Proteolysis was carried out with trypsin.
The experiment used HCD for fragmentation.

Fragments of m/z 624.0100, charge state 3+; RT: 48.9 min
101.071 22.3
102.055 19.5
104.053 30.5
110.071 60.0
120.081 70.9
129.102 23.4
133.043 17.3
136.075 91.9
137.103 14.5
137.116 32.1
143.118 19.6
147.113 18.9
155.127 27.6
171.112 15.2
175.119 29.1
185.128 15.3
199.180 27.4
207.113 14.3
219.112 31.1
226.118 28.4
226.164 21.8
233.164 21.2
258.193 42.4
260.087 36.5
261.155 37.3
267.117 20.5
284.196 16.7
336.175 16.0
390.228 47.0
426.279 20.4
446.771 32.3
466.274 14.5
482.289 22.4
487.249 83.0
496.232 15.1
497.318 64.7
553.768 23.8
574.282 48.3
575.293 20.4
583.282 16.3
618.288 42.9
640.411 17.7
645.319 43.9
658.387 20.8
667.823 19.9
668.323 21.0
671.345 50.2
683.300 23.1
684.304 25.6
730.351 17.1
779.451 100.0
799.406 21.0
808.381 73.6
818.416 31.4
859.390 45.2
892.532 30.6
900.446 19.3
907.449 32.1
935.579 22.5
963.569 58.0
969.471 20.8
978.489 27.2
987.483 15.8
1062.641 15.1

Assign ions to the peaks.
147.113 (y_1) | 261.155 (y_2) | 487.249 (y_4) | 574.282 (y_5) | 645.319 (y_6) | 808.381 (y_7) | 907.449 (y_8) | 978.489 (y_9) | 497.318 (b_4) | 779.451 (b_7) | 390.228 (b_7²⁺) | 892.532 (b_8) | 446.771 (b_8²⁺) | 963.569 (b_9) | 482.289 (b_9²⁺) | 1062.641 (b_10) | 129.102 (y_1-H2O) | 935.579 (a_9) | 143.118 (internal-GL-CO) | 171.112 (internal-GL) | 185.128 (internal-LA) | 226.118 (internal-PQ) | 284.196 (internal-LAV) | 101.071 (imm(Q)) | 102.055 (imm(E)) | 136.075 (imm(Y))

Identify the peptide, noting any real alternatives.
NRLLPQGLAVYASPENK [secure]

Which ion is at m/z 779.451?
That's b_7 at m/z 779.451, in other words the first 7 residues (NRLLPQG), charge 1+.

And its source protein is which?
Large ribosomal subunit protein bL9m (MRPL9, Q9BYD2), residues 121 to 137.

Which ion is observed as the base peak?
Identity of m/z 779.451: b_7 - the first 7 residues (NRLLPQG), charge 1+.

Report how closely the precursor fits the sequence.
The calculated m/z is 624.0109, so the error is -1.4 ppm.